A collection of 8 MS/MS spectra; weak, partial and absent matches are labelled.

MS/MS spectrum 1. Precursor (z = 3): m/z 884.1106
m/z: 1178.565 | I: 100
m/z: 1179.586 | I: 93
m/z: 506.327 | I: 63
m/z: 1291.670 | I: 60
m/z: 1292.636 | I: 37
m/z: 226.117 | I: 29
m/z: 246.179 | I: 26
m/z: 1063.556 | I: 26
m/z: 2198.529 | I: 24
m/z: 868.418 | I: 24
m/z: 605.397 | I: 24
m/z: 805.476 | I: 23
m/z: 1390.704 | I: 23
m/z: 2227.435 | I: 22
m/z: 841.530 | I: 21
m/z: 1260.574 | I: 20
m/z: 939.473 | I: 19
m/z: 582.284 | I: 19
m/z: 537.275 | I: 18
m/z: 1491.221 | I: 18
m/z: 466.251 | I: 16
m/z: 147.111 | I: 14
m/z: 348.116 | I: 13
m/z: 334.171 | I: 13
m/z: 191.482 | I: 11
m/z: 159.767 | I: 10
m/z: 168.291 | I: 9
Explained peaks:
147.111	y1 +K
246.179	y2 +V
506.327	y4 +FI
605.397	y5 +V
805.476	y7 +AE
1063.556	y9 +EE
1178.565	y10 +D
1291.670	y11 +L
1260.574	b12
582.284	b6-H2O
Proposed peptide: SSPQSILDDVAM(+15.99)VLDEEAEVFIVK, very likely
Theoretical neutral mass: 2649.3095 Da
Bonds covered: 9 of 23
Species: Homo sapiens

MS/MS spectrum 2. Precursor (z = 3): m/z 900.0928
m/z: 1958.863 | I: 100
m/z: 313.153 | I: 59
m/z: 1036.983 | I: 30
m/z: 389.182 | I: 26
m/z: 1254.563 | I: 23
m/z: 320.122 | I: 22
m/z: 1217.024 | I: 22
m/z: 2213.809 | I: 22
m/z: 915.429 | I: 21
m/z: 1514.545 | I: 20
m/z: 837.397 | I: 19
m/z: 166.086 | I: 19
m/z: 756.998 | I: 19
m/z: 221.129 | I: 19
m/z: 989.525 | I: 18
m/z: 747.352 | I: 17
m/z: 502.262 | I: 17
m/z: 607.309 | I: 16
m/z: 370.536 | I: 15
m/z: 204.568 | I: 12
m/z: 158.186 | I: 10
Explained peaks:
166.086	y1 +F
313.153	y2 +F
320.122	b3 +FDG
915.429	b17++
1958.863	b18 +E
Proposed peptide: FDGMLLAM(+15.99)AQQHEGGVQELVNTFF, toss-up or FDGM(+15.99)LLAMAQQHEGGVQELVNTFF, long shot

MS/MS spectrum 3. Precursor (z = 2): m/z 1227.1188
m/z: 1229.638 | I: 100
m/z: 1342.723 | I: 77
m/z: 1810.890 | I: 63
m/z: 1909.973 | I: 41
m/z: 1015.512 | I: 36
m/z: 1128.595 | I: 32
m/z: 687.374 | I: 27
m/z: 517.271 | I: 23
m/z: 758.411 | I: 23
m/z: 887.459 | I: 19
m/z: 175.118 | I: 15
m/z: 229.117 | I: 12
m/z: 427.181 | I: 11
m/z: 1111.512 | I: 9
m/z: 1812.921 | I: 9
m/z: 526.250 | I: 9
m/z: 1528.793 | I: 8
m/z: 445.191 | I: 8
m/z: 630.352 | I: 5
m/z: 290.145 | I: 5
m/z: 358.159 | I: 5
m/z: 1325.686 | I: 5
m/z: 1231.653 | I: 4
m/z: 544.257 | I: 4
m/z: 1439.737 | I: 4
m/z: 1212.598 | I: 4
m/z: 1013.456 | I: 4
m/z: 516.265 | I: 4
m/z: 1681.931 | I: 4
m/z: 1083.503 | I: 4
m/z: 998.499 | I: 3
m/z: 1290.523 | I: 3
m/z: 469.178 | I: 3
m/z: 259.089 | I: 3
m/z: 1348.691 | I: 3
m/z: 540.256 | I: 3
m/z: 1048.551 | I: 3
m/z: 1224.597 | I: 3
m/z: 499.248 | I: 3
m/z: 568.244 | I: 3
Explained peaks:
175.118	y1 +R
290.145	y2 +D
517.271	y4 +NL
630.352	y5 +I
687.374	y6 +G
758.411	y7 +A
887.459	y8 +E
1015.512	y9 +Q
1128.595	y10 +L
1229.638	y11 +T
1342.723	y12 +I
1528.793	y13 +W
1810.890	y16 +N(-17.03)QG
1909.973	y17 +V
1048.551	y19++ +SV
229.117	b2 +VE
358.159	b3 +E
445.191	b4 +S
544.257	b5 +V
1111.512	b10
1224.597	b11 +I
1212.598	y11-NH3
1325.686	y12-NH3
427.181	b4-H2O
526.250	b5-H2O
516.265	a5
1083.503	a10
259.089	int. EE
469.178	int. N(-17.03)QGW
Proposed peptide: VEESVVN(-17.03)QGWITLQEAGINLDR, likely or VEESVVNQ(-17.03)GWITLQEAGINLDR, long shot

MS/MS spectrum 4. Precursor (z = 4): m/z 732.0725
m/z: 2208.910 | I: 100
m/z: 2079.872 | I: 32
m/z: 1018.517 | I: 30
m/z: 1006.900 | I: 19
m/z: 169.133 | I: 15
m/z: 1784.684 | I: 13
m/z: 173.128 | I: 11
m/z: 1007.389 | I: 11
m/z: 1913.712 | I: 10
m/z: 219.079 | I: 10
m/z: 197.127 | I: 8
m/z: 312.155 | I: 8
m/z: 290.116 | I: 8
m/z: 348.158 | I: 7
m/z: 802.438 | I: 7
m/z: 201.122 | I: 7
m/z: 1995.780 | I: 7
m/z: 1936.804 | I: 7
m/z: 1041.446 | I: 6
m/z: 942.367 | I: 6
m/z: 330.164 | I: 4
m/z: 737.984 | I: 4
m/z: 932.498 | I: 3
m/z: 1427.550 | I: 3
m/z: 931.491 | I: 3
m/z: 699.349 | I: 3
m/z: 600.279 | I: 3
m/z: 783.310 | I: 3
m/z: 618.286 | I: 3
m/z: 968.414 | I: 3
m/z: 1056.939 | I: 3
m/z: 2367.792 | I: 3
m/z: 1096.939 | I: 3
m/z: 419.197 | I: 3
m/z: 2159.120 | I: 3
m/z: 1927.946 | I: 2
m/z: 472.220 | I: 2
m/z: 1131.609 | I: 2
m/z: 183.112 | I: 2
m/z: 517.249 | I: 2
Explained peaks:
1427.550	y10
1784.684	y13 +GYH
1913.712	y14 +E
1006.900	y15++ +V
2208.910	y17 +PV
201.122	b2 +SI
348.158	b3 +M(+15.99)
419.197	b4 +A
618.286	b7 +AAG
1995.780	y15-NH3
183.112	b2-H2O
472.220	b5-H2O
600.279	b7-H2O
699.349	b8-H2O
173.128	a2
169.133	int. VP-CO
197.127	int. VP
219.079	int. M(+15.99)A
290.116	int. M(+15.99)AA
Proposed peptide: SIM(+15.99)AAAGVPVVEGYHGEDQSDQC(+305.07)LK, long shot

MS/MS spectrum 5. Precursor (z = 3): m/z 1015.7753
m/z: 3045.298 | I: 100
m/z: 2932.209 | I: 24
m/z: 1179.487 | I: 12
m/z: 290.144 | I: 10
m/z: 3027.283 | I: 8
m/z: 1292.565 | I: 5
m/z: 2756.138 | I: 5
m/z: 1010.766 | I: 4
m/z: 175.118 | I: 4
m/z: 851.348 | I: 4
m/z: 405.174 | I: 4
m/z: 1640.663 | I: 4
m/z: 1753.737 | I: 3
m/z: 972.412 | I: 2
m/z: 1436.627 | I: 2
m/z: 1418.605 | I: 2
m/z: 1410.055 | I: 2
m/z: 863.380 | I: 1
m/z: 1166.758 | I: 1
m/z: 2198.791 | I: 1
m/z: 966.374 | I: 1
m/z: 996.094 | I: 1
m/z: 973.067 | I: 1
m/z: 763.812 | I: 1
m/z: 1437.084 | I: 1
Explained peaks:
175.118	y1 +R
290.144	y2 +D
405.174	y3 +D
851.348	y7
966.374	y8 +D
1179.487	y11 +GGV
1292.565	y12 +I
2932.209	y25
1640.663	b13
1753.737	b14 +L
2756.138	b24
3045.298	precursor
Proposed peptide: LPESENLQEFWDNLIGGVDMVTDDDR + a calcium ion in place of two protons (+37.947 Da) (site open), toss-up

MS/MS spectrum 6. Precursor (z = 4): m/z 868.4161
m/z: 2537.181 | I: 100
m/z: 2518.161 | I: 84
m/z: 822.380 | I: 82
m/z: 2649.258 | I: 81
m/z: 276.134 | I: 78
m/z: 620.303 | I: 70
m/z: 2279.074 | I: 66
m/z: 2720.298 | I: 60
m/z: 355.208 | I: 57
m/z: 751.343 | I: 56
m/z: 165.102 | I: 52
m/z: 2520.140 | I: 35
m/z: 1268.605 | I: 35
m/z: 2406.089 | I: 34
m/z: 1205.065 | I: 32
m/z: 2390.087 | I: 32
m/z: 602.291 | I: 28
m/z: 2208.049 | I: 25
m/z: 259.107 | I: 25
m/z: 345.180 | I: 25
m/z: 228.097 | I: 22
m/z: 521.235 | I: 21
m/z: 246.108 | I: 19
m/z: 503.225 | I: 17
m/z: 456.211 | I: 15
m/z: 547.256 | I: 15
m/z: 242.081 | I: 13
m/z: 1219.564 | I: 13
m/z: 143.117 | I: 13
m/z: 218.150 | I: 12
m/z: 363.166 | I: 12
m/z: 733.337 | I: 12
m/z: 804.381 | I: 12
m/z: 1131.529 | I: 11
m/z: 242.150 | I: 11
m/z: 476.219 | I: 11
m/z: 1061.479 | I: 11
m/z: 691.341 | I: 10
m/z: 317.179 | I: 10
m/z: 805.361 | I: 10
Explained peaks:
218.150	y2 +AK
1268.605	y23++
2649.258	y24 +L
2720.298	y25 +A
276.134	b2 +FQ
363.166	b3 +S
521.235	b5 +SA
620.303	b6 +V
751.343	b7 +M
822.380	b8 +A
2208.049	y20-H2O
2279.074	y21-H2O
2518.161	y23-H2O
259.107	b2-NH3
503.225	b5-H2O
602.291	b6-H2O
733.337	b7-H2O
805.361	b8-NH3
228.097	int. SSA-H2O
242.150	int. LQ
246.108	int. SSA
Proposed peptide: FQSSAVMALQE(-18.01)ACEAYLVGLFEDTNLCAIH(+15.99)AK, long shot

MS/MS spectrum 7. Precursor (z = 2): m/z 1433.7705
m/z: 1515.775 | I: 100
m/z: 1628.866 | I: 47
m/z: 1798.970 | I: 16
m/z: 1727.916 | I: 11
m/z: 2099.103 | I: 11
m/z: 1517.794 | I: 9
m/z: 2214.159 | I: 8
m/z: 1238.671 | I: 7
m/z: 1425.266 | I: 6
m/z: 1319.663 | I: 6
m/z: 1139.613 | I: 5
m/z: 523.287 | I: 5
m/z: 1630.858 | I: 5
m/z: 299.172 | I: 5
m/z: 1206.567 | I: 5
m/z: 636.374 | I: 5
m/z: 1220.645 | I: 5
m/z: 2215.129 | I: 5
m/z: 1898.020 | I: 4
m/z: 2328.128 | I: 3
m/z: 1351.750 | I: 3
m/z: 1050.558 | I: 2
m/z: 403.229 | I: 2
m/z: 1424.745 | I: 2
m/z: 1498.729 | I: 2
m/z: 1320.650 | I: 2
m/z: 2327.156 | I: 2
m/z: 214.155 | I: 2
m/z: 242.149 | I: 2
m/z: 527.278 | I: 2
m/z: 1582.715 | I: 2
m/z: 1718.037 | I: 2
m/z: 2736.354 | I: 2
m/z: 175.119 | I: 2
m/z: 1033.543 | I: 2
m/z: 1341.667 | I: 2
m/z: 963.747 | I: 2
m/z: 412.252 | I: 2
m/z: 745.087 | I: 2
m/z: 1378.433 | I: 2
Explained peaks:
175.119	y1 +R
403.229	y3 +LD
1206.567	y10
1319.663	y11 +I
1515.775	y13 +PV
1628.866	y14 +L
1727.916	y15 +V
1798.970	y16 +A
1898.020	y17 +V
2099.103	y20 +GGS
2214.159	y21 +D
242.149	b2 +QI
412.252	b4 +LG
1139.613	b12
1238.671	b13 +V
1351.750	b14 +L
1498.729	y13-NH3
523.287	b5-NH3
636.374	b6-NH3
1050.558	b11-H2O
1220.645	b13-H2O
214.155	a2
1424.745	precursor-H2O++
1425.266	precursor-NH3++
299.172	int. LGQ
Proposed peptide: QILGQLDGGSVAVLPVID(-18.01)STNQYLLDR, toss-up or QILGQLDGGSVAVLPVIDS(-18.01)TNQYLLDR, long shot or QILGQLDGGSVAVLPVIDST(-18.01)NQYLLDR, long shot
Species: Escherichia coli

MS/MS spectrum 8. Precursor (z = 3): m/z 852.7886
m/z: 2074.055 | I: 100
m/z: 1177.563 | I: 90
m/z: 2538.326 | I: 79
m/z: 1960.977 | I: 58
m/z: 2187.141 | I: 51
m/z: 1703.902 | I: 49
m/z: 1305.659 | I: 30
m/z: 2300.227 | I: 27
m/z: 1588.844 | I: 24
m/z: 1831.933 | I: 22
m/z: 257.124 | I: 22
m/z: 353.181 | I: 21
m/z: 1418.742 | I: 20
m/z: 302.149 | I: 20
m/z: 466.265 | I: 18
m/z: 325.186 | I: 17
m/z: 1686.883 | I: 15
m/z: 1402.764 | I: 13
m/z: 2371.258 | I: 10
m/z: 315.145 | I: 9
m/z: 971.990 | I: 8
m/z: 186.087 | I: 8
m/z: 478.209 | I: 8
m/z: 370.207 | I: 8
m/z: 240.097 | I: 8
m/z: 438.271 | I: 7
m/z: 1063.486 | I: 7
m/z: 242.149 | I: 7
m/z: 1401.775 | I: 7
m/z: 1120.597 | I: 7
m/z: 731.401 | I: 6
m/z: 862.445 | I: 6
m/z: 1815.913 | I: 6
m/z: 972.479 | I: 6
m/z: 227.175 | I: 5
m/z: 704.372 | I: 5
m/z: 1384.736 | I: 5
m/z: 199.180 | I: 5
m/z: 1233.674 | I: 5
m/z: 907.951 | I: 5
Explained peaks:
731.401	y7
862.445	y8 +M
1177.563	y10 +PW(+31.99)
1305.659	y11 +K
1418.742	y12 +I
1588.844	y14 +GI
1831.933	y16 +QD
1960.977	y17 +E
2074.055	y18 +L
2187.141	y19 +L
2300.227	y20 +L
2371.258	y21 +A
186.087	b2 +QG
257.124	b3 +A
370.207	b4 +L
1063.486	y9-NH3
907.951	y16-NH3++
971.990	y17-H2O++
972.479	y17-NH3++
240.097	b3-NH3
353.181	b4-NH3
466.265	b5-NH3
1120.597	b11-H2O
1233.674	b12-H2O
199.180	int. LL-CO
227.175	int. LL
242.149	int. GAL
Proposed peptide: QGALLLEQDGIIKPW(+31.99)MGGEISLR, very likely
Theoretical neutral mass: 2555.3418 Da
Bonds covered: 12 of 22
Species: Escherichia coli

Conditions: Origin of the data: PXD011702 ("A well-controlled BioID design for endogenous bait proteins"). Species: Homo sapiens. The study develops a BioID proximity-labelling design for endogenous p53 in which a T2A-BirA* module is knocked into the TP53 locus and a base editor converts T2A cleavage into a p53-BirA* fusion, giving isogenic control and bait populations. Endogenous-design samples are compared with forced overexpression of p53-BirA* and parental controls by label-free quantification after doxorubicin treatment, in biological triplicate. Proteolytic enzyme: trypsin. MS/MS acquired on Q Exactive. Where isotope peaks gave a fragment's charge, it was converted to its singly charged m/z.